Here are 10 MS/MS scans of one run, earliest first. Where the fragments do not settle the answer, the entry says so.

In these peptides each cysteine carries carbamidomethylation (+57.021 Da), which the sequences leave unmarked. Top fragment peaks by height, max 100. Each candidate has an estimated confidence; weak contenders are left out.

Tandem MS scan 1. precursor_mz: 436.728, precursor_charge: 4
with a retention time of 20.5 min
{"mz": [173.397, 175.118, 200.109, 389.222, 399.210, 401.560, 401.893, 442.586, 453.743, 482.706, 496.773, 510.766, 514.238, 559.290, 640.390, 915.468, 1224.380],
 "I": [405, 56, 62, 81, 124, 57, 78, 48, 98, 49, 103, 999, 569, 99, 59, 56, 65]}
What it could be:
1. LRLEGAHENPIDSHR (confidence 99%)
Fragment matches:
m/z 175.118: y1
m/z 200.109: y3²⁺
m/z 389.222: b7²⁺
m/z 399.210: y3
m/z 453.743: b8²⁺
m/z 510.766: b9²⁺
m/z 514.238: y4
m/z 559.290: b10²⁺

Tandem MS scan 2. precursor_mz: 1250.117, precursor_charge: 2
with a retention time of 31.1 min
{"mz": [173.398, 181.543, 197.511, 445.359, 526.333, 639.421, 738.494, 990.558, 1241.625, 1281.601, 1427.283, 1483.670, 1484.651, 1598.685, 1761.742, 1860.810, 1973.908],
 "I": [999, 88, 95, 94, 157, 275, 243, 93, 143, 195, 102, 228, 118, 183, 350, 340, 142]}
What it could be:
1. IKNVAIVYDSN[Deamidated]DFDQSQAETLK (confidence 80%)
Fragment matches:
m/z 526.333: b5
m/z 639.421: b6
m/z 738.494: b7
m/z 1241.625: parent-NH3²⁺
m/z 1281.601: y11
m/z 1483.670: y13
m/z 1598.685: y14
m/z 1761.742: y15
m/z 1860.810: y16
m/z 1973.908: y17

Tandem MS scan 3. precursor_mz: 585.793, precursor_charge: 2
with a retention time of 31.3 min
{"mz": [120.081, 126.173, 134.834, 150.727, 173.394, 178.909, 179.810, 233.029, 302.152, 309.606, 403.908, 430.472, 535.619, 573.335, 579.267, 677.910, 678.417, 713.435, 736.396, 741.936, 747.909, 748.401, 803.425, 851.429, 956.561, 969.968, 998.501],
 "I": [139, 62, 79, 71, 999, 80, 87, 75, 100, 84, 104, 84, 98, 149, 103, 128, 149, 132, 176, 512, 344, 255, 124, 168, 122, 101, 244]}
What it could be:
1. ATFDYAVIDR (confidence 90%)
Fragment matches:
m/z 120.081: imm. F
m/z 302.152: b3-H2O
m/z 573.335: y5
m/z 736.396: y6
m/z 851.429: y7
m/z 998.501: y8

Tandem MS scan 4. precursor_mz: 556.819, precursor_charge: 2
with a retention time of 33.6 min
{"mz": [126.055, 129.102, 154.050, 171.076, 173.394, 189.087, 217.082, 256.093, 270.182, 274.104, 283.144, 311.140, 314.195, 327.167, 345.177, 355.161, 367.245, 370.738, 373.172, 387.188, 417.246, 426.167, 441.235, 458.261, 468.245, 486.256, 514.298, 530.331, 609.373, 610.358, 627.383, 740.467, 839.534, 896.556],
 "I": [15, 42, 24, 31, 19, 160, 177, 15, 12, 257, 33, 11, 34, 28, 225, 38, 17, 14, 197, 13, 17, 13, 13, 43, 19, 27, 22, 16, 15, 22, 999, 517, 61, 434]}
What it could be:
1. SEGVIPLREL (confidence 99%)
Fragment matches:
m/z 189.087: a2
m/z 217.082: b2
m/z 256.093: b3-H2O
m/z 270.182: int. GVI
m/z 274.104: b3
m/z 314.195: y5²⁺
m/z 345.177: a4
m/z 355.161: b4-H2O
m/z 367.245: int. PLR
m/z 370.738: y6²⁺
m/z 373.172: b4
m/z 417.246: y3
m/z 458.261: a5
m/z 468.245: b5-H2O
m/z 486.256: b5
m/z 530.331: y4
m/z 609.373: y5-H2O
m/z 610.358: y5-NH3
m/z 627.383: y5
m/z 740.467: y6
m/z 839.534: y7
m/z 896.556: y8

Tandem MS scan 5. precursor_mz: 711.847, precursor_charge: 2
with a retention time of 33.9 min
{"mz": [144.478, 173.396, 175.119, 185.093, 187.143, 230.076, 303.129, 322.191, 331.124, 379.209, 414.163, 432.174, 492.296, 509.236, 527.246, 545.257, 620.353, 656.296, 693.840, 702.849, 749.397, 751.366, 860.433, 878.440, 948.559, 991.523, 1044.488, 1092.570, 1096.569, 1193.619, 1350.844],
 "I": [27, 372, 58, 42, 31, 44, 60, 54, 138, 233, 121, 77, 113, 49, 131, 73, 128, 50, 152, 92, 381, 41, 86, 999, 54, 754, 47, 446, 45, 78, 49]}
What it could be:
1. GGDTTLQ[Deamidated]EQLGFR (confidence 99%)
Fragment matches:
m/z 175.119: y1
m/z 230.076: b3
m/z 303.129: a4
m/z 322.191: y2
m/z 331.124: b4
m/z 379.209: y3
m/z 414.163: b5-H2O
m/z 432.174: b5
m/z 492.296: y4
m/z 527.246: b6-H2O
m/z 545.257: b6
m/z 620.353: y5
m/z 656.296: b7-H2O
m/z 702.849: parent-H2O²⁺
m/z 749.397: y6
m/z 860.433: y7-H2O
m/z 878.440: y7
m/z 991.523: y8
m/z 1044.488: b10
m/z 1092.570: y9
m/z 1193.619: y10

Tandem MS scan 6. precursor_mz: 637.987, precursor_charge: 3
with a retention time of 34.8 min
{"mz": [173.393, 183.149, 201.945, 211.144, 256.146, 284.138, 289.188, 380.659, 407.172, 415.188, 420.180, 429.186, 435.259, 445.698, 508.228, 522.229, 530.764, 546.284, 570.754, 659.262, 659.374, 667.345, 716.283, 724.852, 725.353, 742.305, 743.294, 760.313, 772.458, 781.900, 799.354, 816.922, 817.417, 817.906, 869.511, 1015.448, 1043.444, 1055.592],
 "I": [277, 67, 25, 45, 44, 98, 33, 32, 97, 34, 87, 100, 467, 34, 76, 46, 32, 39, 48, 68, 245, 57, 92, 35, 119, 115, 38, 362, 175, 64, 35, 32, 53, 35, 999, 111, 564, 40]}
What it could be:
1. DEREETPWPIIQEAAK (confidence 99%)
Fragment matches:
m/z 183.149: int. PI-CO
m/z 211.144: int. PI
m/z 256.146: int. PW-CO
m/z 284.138: int. PW
m/z 289.188: y3
m/z 380.659: b6²⁺
m/z 420.180: b7-H2O²⁺
m/z 429.186: b7²⁺
m/z 435.259: y8²⁺
m/z 522.229: b8²⁺
m/z 546.284: y5
m/z 570.754: b9²⁺
m/z 659.262: b5
m/z 659.374: y6
m/z 742.305: b6-H2O
m/z 760.313: b6
m/z 772.458: y7
m/z 869.511: y8
m/z 1015.448: a8
m/z 1043.444: b8
m/z 1055.592: y9

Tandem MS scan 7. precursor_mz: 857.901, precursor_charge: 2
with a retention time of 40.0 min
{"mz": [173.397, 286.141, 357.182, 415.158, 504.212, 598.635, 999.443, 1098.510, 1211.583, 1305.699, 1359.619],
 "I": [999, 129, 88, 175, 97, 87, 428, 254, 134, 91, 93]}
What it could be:
1. GDLAM[Oxidation]LVDENLIHGSD (confidence 90%)
Fragment matches:
m/z 286.141: b3
m/z 357.182: b4
m/z 415.158: y4
m/z 504.212: b5
m/z 999.443: y9
m/z 1098.510: y10

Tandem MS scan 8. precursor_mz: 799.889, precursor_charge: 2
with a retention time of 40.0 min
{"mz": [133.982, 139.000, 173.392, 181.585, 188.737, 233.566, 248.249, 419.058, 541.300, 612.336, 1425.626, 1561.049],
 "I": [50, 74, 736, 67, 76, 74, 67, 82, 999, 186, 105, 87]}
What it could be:
1. VDEDWQITAPPNTL (confidence 60%)
Fragment matches:
m/z 541.300: y5
m/z 612.336: y6

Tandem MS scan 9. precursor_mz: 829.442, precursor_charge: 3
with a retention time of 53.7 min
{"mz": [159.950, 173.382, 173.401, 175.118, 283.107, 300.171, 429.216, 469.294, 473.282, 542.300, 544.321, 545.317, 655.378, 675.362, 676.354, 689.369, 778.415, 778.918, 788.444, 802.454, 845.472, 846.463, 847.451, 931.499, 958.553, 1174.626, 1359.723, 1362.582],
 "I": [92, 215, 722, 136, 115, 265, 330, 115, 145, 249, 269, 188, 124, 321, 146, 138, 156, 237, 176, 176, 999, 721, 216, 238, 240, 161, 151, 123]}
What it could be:
1. IWELLFEPVNAN[Deamidated]TLGLMAQAVR (confidence 90%)
2. IWELLFEPVN[Deamidated]ANTLGLMAQAVR (confidence 5%)
Same sequence; the site is what is uncertain.
Fragment matches (best match):
m/z 175.118: y1
m/z 300.171: b2
m/z 429.216: b3
m/z 473.282: y4
m/z 542.300: b4
m/z 544.321: y5
m/z 655.378: b5
m/z 675.362: y6
m/z 778.415: y15²⁺
m/z 778.918: y15²⁺ iso1
m/z 788.444: y7
m/z 802.454: b6
m/z 845.472: y8
m/z 931.499: b7
m/z 958.553: y9
m/z 1174.626: y11
m/z 1359.723: y13

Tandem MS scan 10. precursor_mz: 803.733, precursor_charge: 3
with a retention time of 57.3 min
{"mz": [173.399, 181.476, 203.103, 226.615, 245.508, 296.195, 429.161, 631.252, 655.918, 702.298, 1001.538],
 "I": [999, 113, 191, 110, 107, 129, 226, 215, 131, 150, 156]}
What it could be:
1. SLSAAATAIAAFVGFTEVAPTDDPS (confidence 60%)
Fragment matches:
m/z 203.103: y2
m/z 429.161: int. PTDD
m/z 631.252: y6
m/z 702.298: y7

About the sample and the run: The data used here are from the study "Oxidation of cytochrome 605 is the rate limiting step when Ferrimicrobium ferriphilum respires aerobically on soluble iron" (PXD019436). The sample under study is from Ferrimicrobium acidiphilum DSM 19497. Conditions of this sample: run type: fraction series; strain: DSM 19497; material: cells; fraction: basic reverse phase fraction 07. Protease used: trypsin. Data were collected with HCD fragmentation on Orbitrap Fusion.